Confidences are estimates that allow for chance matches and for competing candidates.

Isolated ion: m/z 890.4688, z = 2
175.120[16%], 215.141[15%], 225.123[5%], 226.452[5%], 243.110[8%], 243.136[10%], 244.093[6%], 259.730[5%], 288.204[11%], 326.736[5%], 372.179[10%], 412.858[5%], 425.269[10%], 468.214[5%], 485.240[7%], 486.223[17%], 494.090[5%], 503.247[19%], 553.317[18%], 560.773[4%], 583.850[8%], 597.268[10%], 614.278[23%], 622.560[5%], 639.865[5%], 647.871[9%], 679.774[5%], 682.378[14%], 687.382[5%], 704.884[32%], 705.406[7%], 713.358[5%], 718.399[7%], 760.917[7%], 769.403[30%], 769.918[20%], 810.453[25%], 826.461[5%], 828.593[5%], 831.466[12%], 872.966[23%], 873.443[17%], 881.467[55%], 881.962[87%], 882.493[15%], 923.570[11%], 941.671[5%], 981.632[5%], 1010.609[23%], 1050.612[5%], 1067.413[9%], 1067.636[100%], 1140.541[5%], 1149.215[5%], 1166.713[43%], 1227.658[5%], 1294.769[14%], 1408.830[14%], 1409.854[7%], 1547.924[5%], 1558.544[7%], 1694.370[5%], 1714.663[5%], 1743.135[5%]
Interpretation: ELENQVGSLKEQHLR
Conf.: 99%
Modifications: none | Calculated monoisotopic mass: 1778.9275 Da | Precursor mass error: -2.5 ppm | Protein's organism: Homo sapiens | Measured neutral mass: 1778.923 Da | Stretches of unproven order: E1-L2, G7-L9, K10-E11
Ion assignments: 175.120 -> y1, 215.141 -> a2, 225.123 -> b2-H2O, 243.110 -> int NQ, 243.136 -> b2, 244.093 -> int EN, 288.204 -> y2, 372.179 -> b3, 425.269 -> y3, 468.214 -> b4-H2O, 485.240 -> int LENQ, 486.223 -> b4, 553.317 -> y4, 614.278 -> b5, 647.871 -> y11++, 704.884 -> y12++, 713.358 -> b6, 769.403 -> y13++, 810.453 -> y6, 881.467 -> precursor-H2O++, 881.962 -> precursor-NH3++

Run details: The material is from Homo sapiens. Proteins were digested with trypsin. Tandem mass spectra were obtained by HCD.